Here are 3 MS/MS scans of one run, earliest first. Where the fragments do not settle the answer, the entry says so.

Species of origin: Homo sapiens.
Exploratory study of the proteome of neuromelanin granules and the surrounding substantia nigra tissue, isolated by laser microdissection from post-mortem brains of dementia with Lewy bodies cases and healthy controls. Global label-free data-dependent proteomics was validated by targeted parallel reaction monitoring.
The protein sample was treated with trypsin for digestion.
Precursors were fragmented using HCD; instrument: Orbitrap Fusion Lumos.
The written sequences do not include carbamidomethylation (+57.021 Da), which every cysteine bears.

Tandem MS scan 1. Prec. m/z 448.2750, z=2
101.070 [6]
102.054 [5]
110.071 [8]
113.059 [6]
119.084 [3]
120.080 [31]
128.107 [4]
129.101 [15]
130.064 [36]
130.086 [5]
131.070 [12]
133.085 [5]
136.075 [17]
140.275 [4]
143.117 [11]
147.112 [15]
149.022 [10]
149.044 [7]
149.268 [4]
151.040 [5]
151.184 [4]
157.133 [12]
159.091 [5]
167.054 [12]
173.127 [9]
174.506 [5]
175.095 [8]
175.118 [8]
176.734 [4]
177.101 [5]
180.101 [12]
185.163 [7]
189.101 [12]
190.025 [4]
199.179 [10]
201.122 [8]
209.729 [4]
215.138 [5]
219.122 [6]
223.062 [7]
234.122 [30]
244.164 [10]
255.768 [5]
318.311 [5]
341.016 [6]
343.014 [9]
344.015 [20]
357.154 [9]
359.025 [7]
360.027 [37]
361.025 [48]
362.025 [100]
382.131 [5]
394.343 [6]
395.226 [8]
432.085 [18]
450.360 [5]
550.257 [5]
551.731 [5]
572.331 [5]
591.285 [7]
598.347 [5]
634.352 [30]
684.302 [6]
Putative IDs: none found
Observed mass: 894.535 Da

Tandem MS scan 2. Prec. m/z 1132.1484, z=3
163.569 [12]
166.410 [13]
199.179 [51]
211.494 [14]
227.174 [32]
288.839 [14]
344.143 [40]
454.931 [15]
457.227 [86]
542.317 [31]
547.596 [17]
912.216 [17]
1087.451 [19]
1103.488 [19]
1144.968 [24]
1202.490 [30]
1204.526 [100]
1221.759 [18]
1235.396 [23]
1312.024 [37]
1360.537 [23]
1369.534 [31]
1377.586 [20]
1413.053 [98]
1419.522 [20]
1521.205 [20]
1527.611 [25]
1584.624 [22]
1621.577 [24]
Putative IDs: none found
Observed mass: 3393.423 Da

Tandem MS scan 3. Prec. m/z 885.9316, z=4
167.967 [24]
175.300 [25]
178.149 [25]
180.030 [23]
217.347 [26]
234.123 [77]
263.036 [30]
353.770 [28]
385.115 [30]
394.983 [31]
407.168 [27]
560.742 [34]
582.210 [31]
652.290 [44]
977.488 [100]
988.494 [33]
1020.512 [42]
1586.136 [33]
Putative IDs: not identified
Observed mass: 3539.697 Da